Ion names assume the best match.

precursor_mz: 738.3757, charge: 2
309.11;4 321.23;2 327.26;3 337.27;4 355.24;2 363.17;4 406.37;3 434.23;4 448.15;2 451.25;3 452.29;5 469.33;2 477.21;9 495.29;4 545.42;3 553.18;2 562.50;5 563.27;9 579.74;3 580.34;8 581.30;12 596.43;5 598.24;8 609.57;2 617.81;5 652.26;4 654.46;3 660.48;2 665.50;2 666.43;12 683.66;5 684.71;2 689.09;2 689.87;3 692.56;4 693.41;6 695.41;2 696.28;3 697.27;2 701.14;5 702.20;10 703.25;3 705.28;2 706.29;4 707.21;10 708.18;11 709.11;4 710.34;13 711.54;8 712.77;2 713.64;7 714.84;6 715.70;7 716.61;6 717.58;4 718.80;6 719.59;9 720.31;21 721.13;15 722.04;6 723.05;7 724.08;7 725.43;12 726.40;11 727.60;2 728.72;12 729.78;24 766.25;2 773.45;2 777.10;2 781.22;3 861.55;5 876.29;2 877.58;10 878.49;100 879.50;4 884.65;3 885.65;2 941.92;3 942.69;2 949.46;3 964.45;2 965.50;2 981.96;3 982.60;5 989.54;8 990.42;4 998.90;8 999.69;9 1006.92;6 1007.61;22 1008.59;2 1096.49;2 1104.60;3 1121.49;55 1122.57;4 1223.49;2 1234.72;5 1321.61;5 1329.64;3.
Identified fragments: 596.43 -> y5+, 710.34 -> y6+, 878.49 -> y8+, 1007.61 -> y9+, 1121.49 -> y10+, 617.81 -> y11++, 1321.61 -> y12+, 355.24 -> b4+, 598.24 -> b6+, 695.41 -> b7+, 766.25 -> b8+, 693.41 -> y6-NH3+, 989.54 -> y9-H2O+, 451.25 -> b5-H2O+, 580.34 -> b6-H2O+, 581.30 -> b6-NH3+, 327.26 -> a4+, 879.50 -> y8+ M+1, 1008.59 -> y9+ M+1, 1122.57 -> y10+ M+1
Leading candidate: GPSINEPANLNSEK[Label:13C(6)]
Estimated probability: 99%
Molecular formula: C55[13C]6H100N18O24
Calculated monoisotopic mass: 1474.7359 Da
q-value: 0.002
Protein match: SED5-binding protein 2 (SFB2, P53953)
Position in protein: 826-839
Organism: Saccharomyces cerevisiae
Observed mass: 1474.737 Da
Order not shown by the fragments: G1-P2, L10-K14

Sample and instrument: The biological material was derived from Saccharomyces cerevisiae. The peptides result from digestion with trypsin. Spectra from LTQ Orbitrap. Fragment tolerance: 0.5 m/z.